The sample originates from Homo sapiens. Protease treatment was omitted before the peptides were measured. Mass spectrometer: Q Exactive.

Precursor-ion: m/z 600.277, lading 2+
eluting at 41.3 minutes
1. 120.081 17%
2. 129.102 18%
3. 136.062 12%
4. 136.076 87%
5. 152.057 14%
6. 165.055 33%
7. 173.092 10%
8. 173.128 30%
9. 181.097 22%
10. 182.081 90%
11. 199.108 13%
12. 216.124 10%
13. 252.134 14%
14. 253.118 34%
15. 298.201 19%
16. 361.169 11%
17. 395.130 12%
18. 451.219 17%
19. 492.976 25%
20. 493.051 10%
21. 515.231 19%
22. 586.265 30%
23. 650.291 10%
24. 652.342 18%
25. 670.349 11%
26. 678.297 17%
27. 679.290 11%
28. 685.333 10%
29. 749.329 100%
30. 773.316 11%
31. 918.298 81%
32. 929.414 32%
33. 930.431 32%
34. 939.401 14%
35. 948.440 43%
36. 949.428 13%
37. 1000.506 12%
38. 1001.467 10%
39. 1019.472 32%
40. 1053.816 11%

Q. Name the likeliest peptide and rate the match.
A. APAQM(+15.99)AYPTAY [99%]

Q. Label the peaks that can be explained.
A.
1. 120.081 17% [?]
2. 129.102 18% [?]
3. 136.062 12% [?]
4. 136.076 87% [immonium Y]
5. 152.057 14% [?]
6. 165.055 33% [?]
7. 173.092 10% [int TA]
8. 173.128 30% [?]
9. 181.097 22% [int PT-H2O]
10. 182.081 90% [y1]
11. 199.108 13% [int PT]
12. 216.124 10% [?]
13. 252.134 14% [?]
14. 253.118 34% [y2]
15. 298.201 19% [?]
16. 361.169 11% [?]
17. 395.130 12% [?]
18. 451.219 17% [y4]
19. 492.976 25% [?]
20. 493.051 10% [?]
21. 515.231 19% [b5]
22. 586.265 30% [b6]
23. 650.291 10% [?]
24. 652.342 18% [?]
25. 670.349 11% [?]
26. 678.297 17% [?]
27. 679.290 11% [?]
28. 685.333 10% [b7-CH4SO]
29. 749.329 100% [b7]
30. 773.316 11% [?]
31. 918.298 81% [?]
32. 929.414 32% [b9-H2O]
33. 930.431 32% [?]
34. 939.401 14% [?]
35. 948.440 43% [?]
36. 949.428 13% [?]
37. 1000.506 12% [?]
38. 1001.467 10% [?]
39. 1019.472 32% [?]
40. 1053.816 11% [?]

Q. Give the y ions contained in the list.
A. y1, y2 and y4.

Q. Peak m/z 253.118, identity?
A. The ion y2 accounts for m/z 253.118: the last 2 residues (AY), charge 1+.

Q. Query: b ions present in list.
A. b5, b6 and b7.